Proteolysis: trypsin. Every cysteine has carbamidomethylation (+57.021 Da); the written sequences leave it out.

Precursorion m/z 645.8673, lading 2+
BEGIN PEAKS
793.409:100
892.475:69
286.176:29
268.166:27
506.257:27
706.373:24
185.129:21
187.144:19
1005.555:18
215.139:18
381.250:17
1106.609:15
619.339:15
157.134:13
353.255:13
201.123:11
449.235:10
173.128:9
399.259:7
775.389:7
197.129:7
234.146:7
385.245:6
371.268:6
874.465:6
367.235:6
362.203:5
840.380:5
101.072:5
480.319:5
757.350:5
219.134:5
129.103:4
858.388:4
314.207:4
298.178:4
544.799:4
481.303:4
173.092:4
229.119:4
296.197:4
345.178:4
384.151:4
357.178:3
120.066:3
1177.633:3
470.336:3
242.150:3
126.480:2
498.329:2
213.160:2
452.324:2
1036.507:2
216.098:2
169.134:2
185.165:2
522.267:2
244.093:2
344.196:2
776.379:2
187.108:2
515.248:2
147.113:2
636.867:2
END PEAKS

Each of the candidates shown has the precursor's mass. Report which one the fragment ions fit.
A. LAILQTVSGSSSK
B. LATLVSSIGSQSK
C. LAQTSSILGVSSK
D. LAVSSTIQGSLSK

LATLVSSIGSQSK, choice B. Count of matched b and y ions: 5 for A, 16 for B, 5 for C and 6 for D.

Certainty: 0.99
Explained peaks:
mz,ion
147.113,y1+
234.146,y2+
362.203,y3+
449.235,y4+
506.257,y5+
619.339,y6+
706.373,y7+
793.409,y8+
892.475,y9+
1005.555,y10+
1106.609,y11+
1177.633,y12+
185.129,b2+
286.176,b3+
399.259,b4+
498.329,b5+
129.103,y1-H2O+
344.196,y3-H2O+
345.178,y3-NH3+
775.389,y8-H2O+
776.379,y8-NH3+
874.465,y9-H2O+
544.799,y11-H2O++
268.166,b3-H2O+
381.250,b4-H2O+
480.319,b5-H2O+
157.134,a2+
371.268,a4+
470.336,a5+
636.867,prec-H2O++
173.092,AT internal
173.128,SI-CO internal
185.165,LV-CO internal
187.108,VS internal
187.144,TL-CO internal
197.129,TL-H2O internal
201.123,SI internal
213.160,LV internal
215.139,TL internal
216.098,SQ internal
296.197,TLV-H2O internal
314.207,TLV internal
385.245,ATLV internal
101.072,immonium Q